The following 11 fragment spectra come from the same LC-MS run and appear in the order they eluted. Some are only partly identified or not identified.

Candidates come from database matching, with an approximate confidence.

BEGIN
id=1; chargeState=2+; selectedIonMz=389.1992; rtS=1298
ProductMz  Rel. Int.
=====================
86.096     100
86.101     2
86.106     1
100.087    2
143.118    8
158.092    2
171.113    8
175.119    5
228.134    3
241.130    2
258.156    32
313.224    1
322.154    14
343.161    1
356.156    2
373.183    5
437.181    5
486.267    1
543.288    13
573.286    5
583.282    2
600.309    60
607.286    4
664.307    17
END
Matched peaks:
86.096	immonium L/I
143.118	a(2)
158.092	y(1)-NH3
171.113	b(2)
175.119	y(1)
228.134	b(3)
258.156	y(2)-CH4SO
322.154	y(2)
343.161	internal GGID
373.183	y(3)-CH4SO
437.181	y(3)
486.267	y(4)-CH4SO
543.288	y(5)-CH4SO
600.309	y(6)-CH4SO
607.286	y(5)
664.307	y(6)
Putative peptide: IGGIDM[+15.9949]R (secure)
Mods: oxidation on M6; Elemental formula: C31H56N10O11S; Matched intensity: 94%; Source protein: DEAD-box ATP-dependent RNA helicase 35 (RH35, Q9LU46); Protein's organism: Arabidopsis thaliana; Observed mass: 776.384 Da; Termini: one end was not made by the enzyme; Residues the ladder does not order: none

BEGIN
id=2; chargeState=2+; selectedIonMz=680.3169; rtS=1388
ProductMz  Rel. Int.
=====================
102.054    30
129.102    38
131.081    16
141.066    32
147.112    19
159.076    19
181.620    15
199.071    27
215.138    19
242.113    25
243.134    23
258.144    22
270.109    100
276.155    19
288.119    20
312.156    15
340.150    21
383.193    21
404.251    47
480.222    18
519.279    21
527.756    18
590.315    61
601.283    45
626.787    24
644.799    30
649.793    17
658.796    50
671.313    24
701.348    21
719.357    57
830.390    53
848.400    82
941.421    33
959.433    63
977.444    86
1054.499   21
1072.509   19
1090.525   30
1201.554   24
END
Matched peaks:
102.054	immonium E
129.102	y(1)-H2O
131.081	a(2)
141.066	b(2)-H2O
147.112	y(1)
159.076	b(2)
215.138	internal EL-CO
243.134	internal EL
258.144	y(2)-H2O
270.109	b(3)-H2O
276.155	y(2)
288.119	b(3)
383.193	b(4)-H2O
404.251	y(3)
480.222	y(8)++
519.279	y(4)
527.756	y(9)-H2O++
590.315	y(5)
601.283	y(10)++
644.799	y(11)++
671.313	precursor-H2O++
701.348	y(6)-H2O
719.357	y(6)
830.390	y(7)-H2O
848.400	y(7)
941.421	y(8)-H2O
959.433	y(8)
1054.499	y(9)-H2O
1072.509	y(9)
1201.554	y(10)
Putative peptide: ASELE[-18.0106]EEADKEK (favoured); else ASELEE[-18.0106]EADKEK (outside chance)
Too few site-determining ions to place the modification firmly.
Source protein: DEAD-box ATP-dependent RNA helicase 35 (RH35, Q9LU46); Protein's organism: Arabidopsis thaliana; Observed mass: 1358.619 Da

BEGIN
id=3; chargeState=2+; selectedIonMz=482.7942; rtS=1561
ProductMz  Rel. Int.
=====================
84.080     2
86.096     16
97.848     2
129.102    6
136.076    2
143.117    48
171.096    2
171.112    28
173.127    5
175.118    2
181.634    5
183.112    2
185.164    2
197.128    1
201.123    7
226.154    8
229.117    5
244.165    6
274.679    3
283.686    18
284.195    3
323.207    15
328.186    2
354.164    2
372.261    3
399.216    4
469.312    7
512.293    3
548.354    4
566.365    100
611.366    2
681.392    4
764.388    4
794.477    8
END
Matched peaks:
84.080	immonium K-NH3
86.096	immonium L/I
129.102	y(1)-H2O
143.117	a(2)
171.112	b(2)
201.123	internal LD-CO
226.154	y(2)-H2O
229.117	internal LD
244.165	y(2)
283.686	y(5)++
284.195	b(3)
323.207	internal PPK
328.186	internal VLD
372.261	y(3)
469.312	y(4)
566.365	y(5)
681.392	y(6)
794.477	y(7)
Putative peptide: AVLDPPKPK (secure)
Mods: none; Elemental formula: C45H77N11O12; Matched intensity: 87%; Observed mass: 963.574 Da; Termini: one end was not made by the enzyme; Residues the ladder does not order: A1-V2, P8-K9

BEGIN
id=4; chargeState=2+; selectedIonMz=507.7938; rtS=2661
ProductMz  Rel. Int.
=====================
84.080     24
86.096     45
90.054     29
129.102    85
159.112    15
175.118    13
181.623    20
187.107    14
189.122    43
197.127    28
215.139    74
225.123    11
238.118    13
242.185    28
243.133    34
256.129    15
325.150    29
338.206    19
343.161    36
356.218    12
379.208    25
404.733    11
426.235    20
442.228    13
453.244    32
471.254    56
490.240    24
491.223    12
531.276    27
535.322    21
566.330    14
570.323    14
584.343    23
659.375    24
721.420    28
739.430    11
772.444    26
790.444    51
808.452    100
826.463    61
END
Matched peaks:
84.080	immonium K-NH3
86.096	immonium L/I
90.054	y(1)
159.112	internal SV-CO
187.107	internal SV
189.122	y(2)
215.139	a(2)
225.123	b(2)-H2O
238.118	internal PSA-H2O
242.185	internal LK
243.133	b(2)
256.129	internal PSA
338.206	b(3)-H2O
343.161	internal PSAS
356.218	b(3)
404.733	b(8)-H2O++
442.228	internal PSASV
531.276	y(6)
659.375	y(7)
721.420	b(7)-H2O
739.430	b(7)
772.444	y(8)
808.452	b(8)-H2O
826.463	b(8)
Putative peptide: ELLKPSASVA (secure)
Mods: none; Elemental formula: C45H79N11O15; Matched intensity: 60%; Observed mass: 1013.573 Da; Termini: one end was not made by the enzyme; Residues the ladder does not order: E1-L2, P5-A7

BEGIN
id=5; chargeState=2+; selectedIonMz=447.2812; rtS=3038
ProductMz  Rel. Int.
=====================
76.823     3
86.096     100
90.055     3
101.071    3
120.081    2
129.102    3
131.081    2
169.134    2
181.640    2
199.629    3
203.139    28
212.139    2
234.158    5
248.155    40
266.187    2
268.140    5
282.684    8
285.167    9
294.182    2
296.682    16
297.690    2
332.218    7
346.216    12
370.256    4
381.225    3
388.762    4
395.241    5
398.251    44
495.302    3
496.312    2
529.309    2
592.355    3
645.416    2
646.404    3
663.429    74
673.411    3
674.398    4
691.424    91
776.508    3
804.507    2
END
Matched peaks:
86.096	immonium L/I
90.055	y(1)
101.071	a(1)
203.139	y(2)
248.155	b(4)++
268.140	b(2)-NH3
285.167	b(2)
294.182	internal PPV
296.682	b(5)++
346.216	b(6)++
370.256	a(3)
381.225	b(3)-NH3
398.251	b(3)
495.302	b(4)
496.312	y(5)
592.355	b(5)
663.429	a(6)
673.411	b(6)-H2O
674.398	b(6)-NH3
691.424	b(6)
776.508	a(7)
804.507	b(7)
Putative peptide: QRIPPVLA (secure)
Mods: none; Elemental formula: C41H72N12O10; Matched intensity: 89%; Observed mass: 892.548 Da; Termini: one end was not made by the enzyme; Residues the ladder does not order: Q1-R2

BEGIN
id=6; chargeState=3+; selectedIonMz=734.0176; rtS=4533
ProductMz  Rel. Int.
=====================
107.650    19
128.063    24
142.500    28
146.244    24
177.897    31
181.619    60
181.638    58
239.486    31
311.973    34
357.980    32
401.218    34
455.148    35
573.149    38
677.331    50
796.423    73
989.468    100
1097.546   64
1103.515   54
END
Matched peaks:
401.218	y(3)
677.331	y(5)
796.423	b(8)
989.468	y(8)
1097.546	b(10)
1103.515	y(9)
Putative peptide: AIGRDPSVWDNPSQFEPER (probable)
Mods: none; Elemental formula: C96H142N28O32; Matched intensity: 48%; Observed mass: 2199.031 Da; Termini: one end was not made by the enzyme; Residues the ladder does not order: A1-V8, W9-D10, P12-Q14, F15-E16, P17-R19

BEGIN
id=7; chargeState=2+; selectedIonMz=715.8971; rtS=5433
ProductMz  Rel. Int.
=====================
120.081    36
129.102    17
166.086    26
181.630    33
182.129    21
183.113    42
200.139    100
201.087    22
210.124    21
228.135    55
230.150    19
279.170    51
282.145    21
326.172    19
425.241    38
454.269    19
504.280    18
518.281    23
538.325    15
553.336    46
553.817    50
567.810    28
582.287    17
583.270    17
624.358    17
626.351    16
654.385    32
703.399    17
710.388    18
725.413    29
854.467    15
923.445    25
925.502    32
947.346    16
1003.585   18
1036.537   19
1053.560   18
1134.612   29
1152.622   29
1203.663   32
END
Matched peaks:
120.081	immonium F
166.086	y(1)
200.139	a(2)
201.087	internal AE
210.124	b(2)-H2O
228.135	b(2)
230.150	internal TK
279.170	y(2)
282.145	b(3)-NH3
326.172	internal PDL
425.241	internal PDLV
454.269	internal KPDL
518.281	b(10)-H2O++
538.325	internal PDLVI
567.810	b(11)-H2O++
582.287	b(6)-H2O
583.270	b(6)-NH3
624.358	b(12)-H2O++
703.399	y(6)
710.388	b(7)-H2O
923.445	b(9)-NH3
1003.585	y(9)
1036.537	b(10)-NH3
1053.560	b(10)
1134.612	b(11)-H2O
1152.622	b(11)
1203.663	y(11)
Putative peptide: QVAEATKPDLVIF (secure)
Mods: none; Elemental formula: C66H107N15O20; Matched intensity: 67%; Observed mass: 1429.780 Da; Termini: one end was not made by the enzyme; Residues the ladder does not order: Q1-V2, A3-E4, A5-K7, P8-L10

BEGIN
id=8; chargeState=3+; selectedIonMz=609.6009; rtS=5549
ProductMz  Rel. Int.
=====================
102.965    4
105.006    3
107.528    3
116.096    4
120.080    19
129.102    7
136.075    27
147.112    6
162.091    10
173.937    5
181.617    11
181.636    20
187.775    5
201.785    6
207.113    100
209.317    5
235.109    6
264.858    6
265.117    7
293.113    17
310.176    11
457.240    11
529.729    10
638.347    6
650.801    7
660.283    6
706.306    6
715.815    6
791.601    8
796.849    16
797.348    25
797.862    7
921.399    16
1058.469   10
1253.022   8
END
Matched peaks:
120.080	immonium F
129.102	y(1)-H2O
136.075	immonium Y
147.112	y(1)
207.113	a(2)
235.109	b(2)
265.117	internal YE-CO
293.113	internal YE
310.176	y(2)
457.240	y(3)
529.729	y(8)++
650.801	y(10)++
706.306	y(11)-H2O++
796.849	y(12)++
797.348	y(12)++ isotope
921.399	y(7)
1058.469	y(8)
Putative peptide: SFYELEHDYADFYK (secure)
Mods: none; Elemental formula: C87H111N17O27; Matched intensity: 71%; Observed mass: 1825.781 Da; Termini: one end was not made by the enzyme; Residues the ladder does not order: S1-F2, Y3-E4, L5-E6, D8-D11

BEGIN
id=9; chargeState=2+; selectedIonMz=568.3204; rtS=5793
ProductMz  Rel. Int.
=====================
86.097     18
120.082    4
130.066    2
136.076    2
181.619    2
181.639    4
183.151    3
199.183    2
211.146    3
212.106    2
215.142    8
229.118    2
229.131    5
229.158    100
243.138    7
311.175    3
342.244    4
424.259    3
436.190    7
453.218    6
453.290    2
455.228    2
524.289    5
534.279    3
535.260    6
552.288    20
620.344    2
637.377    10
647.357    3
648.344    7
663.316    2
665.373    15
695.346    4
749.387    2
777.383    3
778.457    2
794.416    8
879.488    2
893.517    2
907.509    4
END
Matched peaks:
86.097	immonium L/I
211.146	y(2)-H2O
212.106	internal PN
215.142	a(2)
229.158	y(2)
243.138	b(2)
311.175	internal PNV
342.244	y(3)
424.259	internal PNVL
453.218	internal PSGPN
552.288	internal PSGPNV
695.346	b(7)
777.383	b(8)-NH3
778.457	y(8)-H2O
794.416	b(8)
893.517	y(9)
907.509	b(9)
Putative peptide: LEPSGPNVLPL (favoured)
Observed mass: 1134.626 Da

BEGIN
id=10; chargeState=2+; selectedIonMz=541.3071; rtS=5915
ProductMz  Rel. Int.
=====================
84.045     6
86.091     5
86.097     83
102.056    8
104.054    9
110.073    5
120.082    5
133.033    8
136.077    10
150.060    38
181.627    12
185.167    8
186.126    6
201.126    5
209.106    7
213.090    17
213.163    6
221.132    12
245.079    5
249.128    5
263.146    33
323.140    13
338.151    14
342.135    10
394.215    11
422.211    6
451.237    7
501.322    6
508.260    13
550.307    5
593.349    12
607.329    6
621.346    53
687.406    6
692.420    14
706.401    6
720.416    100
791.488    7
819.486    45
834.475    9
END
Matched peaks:
84.045	immonium E-H2O
86.097	immonium L/I
102.056	immonium E
104.054	immonium M
110.073	immonium H
150.060	y(1)
185.167	internal LV-CO
209.106	b(2)
213.163	internal LV
263.146	y(2)
338.151	b(3)
451.237	b(4)
508.260	b(5)
593.349	a(6)
621.346	b(6)
692.420	a(7)
720.416	b(7)
791.488	a(8)
819.486	b(8)
Putative peptide: AHELGLVVLM (secure)
Mods: none; Elemental formula: C49H84N12O13S; Matched intensity: 74%; Observed mass: 1080.600 Da; Termini: one end was not made by the enzyme; Residues the ladder does not order: A1-H2

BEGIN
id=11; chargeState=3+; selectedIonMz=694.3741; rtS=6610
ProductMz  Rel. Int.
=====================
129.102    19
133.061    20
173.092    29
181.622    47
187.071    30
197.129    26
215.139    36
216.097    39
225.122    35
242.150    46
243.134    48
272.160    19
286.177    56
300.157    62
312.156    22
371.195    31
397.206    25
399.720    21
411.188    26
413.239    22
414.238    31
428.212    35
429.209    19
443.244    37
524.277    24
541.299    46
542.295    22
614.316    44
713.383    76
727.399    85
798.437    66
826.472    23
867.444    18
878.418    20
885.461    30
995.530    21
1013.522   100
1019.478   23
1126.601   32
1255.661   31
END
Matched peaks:
173.092	y(2)
187.071	internal GE
215.139	internal LE-CO
216.097	internal SQ
225.122	internal LE-H2O
242.150	internal QL
243.134	internal LE
272.160	internal IAS
286.177	y(3)
300.157	internal DIA
371.195	internal QLE
397.206	y(4)-NH3
399.720	b(7)++
413.239	internal LELG
414.238	y(4)
428.212	internal GEIQ
443.244	b(8)++
614.316	b(5)
713.383	y(7)
727.399	b(6)
798.437	b(7)
826.472	y(8)
867.444	b(8)-H2O
885.461	b(8)
995.530	b(9)-H2O
1013.522	b(9)
1126.601	b(10)
1255.661	b(11)
Putative peptide: KQLEDIASQLELGEIQLAT[-18.0106] (probable)
Mods: dehydration on T19; Elemental formula: C91H153N23O32; Matched intensity: 78%; Source protein: ATP synthase subunit delta, chloroplastic (ATPD, Q9SSS9); Protein's organism: Arabidopsis thaliana; Observed mass: 2080.100 Da; Residues the ladder does not order: K1-D5, G13-I15, A18-T19

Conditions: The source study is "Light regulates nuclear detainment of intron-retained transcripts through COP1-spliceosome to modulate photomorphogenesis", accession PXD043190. Taxonomy: Arabidopsis thaliana. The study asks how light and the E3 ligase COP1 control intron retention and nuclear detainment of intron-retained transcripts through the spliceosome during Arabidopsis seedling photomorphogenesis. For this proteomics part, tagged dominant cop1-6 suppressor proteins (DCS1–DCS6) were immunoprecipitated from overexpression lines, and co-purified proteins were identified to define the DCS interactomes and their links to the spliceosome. Experimental condition: genotype: DCS2 overexpression (YFP tag); treatment: immunoprecipitation bait DCS2 (YFP tag). Protease used: trypsin. The measurements used Orbitrap Fusion as the mass spectrometer and HCD for fragmentation.